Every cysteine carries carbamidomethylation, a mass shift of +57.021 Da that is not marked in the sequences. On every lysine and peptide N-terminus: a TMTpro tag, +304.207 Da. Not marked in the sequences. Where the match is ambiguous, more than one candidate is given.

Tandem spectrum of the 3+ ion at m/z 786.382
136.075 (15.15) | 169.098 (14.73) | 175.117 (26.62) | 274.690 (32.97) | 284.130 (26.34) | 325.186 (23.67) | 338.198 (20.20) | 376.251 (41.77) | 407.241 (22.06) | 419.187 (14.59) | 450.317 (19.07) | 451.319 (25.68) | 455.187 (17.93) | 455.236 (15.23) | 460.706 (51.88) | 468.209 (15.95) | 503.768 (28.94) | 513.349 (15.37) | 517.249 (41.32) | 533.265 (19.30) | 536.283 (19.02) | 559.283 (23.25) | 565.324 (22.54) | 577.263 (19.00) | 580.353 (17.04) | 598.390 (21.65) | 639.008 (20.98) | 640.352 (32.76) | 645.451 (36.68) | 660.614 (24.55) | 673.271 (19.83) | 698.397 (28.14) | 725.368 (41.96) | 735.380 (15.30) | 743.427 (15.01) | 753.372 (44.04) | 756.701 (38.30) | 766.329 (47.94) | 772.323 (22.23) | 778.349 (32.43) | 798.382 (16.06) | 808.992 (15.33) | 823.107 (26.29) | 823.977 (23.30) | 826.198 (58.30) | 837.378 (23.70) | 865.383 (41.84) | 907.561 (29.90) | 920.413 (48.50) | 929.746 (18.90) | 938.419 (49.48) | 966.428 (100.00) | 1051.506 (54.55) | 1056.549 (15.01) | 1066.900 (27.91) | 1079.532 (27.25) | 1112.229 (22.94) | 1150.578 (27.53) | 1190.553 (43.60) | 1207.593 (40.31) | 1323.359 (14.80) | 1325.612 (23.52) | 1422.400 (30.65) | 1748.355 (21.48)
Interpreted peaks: 966.428 [y9], 1051.506 [b7], 938.419 [b6], 920.413 [b6-H2O], 766.329 [b4], 1190.553 [y11-NH3], 865.383 [y8], 376.251 [b1], 1207.593 [y11], 778.349 [y7], 1150.578 [b8], 1079.532 [y10], 175.117 [y1], 837.378 [b5], 533.265 [y5], 536.283 [b2]
Call: ACN[Deamidated]DATLVQITSNMDSVGR
How sure: strong
Alternatives: none
Modified residues: deamidation on N3
Molecular formula: C89[13C]7H162N26[15N]2O36S2
Calculated monoisotopic mass: 2356.1324 Da
Cleavages seen: 13 of 18
From protein: Guanine nucleotide-binding protein subunit beta-4 (GNB4, Q9HAV0)
Species: Homo sapiens
Observed mass: 2356.124 Da
Order taken from the database: N3-D4, N13-M14, D15-G18

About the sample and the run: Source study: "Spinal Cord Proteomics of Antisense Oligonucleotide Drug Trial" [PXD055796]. The biological material was derived from Homo sapiens. The sample: run type: fraction series; material: spinal cord tissue; extract: high-pH reversed-phase peptide fraction; fraction: 62. The protease used was trypsin. Instrument: Orbitrap Astral; fragmentation: HCD.